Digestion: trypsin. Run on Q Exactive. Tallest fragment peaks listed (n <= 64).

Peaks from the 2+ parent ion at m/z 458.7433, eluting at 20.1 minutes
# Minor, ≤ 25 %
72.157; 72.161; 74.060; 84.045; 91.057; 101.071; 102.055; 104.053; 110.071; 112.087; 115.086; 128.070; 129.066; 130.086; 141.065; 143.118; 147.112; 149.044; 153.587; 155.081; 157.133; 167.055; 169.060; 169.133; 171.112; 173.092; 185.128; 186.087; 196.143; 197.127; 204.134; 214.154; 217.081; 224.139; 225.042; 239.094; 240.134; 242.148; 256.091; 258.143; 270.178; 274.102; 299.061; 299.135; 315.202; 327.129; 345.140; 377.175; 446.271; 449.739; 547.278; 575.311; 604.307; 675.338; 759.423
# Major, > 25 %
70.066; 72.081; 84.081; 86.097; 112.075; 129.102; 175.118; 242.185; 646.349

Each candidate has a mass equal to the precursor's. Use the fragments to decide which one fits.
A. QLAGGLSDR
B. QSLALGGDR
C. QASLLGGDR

QLAGGLSDR, candidate A. The counts of b and y ions that match are 6 for A, 1 for B and 1 for C.

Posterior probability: 99%
What each peak is: 175.118 y1; 377.175 y3; 547.278 y5; 604.307 y6; 675.338 y7; 242.148 b2; 224.139 b2-H2O; 101.071 a1; 214.154 a2; 449.739 precursor-H2O²⁺; 186.087 internal AGG; 240.134 internal GLS-H2O; 258.143 internal GLS; 84.045 Q-NH3 immonium; 86.097 L/I immonium; 112.087 R-NH3 immonium